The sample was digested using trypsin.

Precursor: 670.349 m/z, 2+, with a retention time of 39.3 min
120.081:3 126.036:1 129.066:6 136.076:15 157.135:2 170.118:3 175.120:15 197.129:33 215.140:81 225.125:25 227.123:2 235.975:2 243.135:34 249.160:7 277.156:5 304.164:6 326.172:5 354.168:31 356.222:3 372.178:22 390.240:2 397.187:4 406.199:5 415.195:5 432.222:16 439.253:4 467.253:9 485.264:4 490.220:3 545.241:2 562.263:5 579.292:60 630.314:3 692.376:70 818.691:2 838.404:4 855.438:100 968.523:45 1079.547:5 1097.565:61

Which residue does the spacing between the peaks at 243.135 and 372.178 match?
Taking the difference yields 129.043, in agreement with glutamate (E), residue mass 129.043.

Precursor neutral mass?
1338.683 Da; that is (m/z − 1.00728) times 2.

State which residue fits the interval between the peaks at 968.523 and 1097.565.
The separation is 129.042, consistent with glutamate (E) at residue mass 129.043.

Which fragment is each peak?
| m/z | ion |
|---|---|
| 175.120 | y(1)+ |
| 304.164 | y(2)+ |
| 432.222 | y(3)+ |
| 579.292 | y(4)+ |
| 692.376 | y(5)+ |
| 855.438 | y(6)+ |
| 968.523 | y(7)+ |
| 1097.565 | y(8)+ |
| 243.135 | b(2)+ |
| 372.178 | b(3)+ |
| 485.264 | b(4)+ |
| 415.195 | y(3)-NH3+ |
| 562.263 | y(4)-NH3+ |
| 225.125 | b(2)-H2O+ |
| 354.168 | b(3)-H2O+ |
| 467.253 | b(4)-H2O+ |
| 630.314 | b(5)-H2O+ |
| 215.140 | a(2)+ |
| 249.160 | LY-CO internal |
| 277.156 | LY internal |
| 356.222 | IEL internal |
| 390.240 | LYL internal |
| 406.199 | ELY internal |
| 120.081 | imm. F |
| 136.076 | imm. Y |

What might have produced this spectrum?
EIELYLFQER, high

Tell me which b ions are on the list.
b2, b3 and b4.

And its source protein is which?
Protein ref(2)P (ref(2)P, P14199), residues 36 to 45.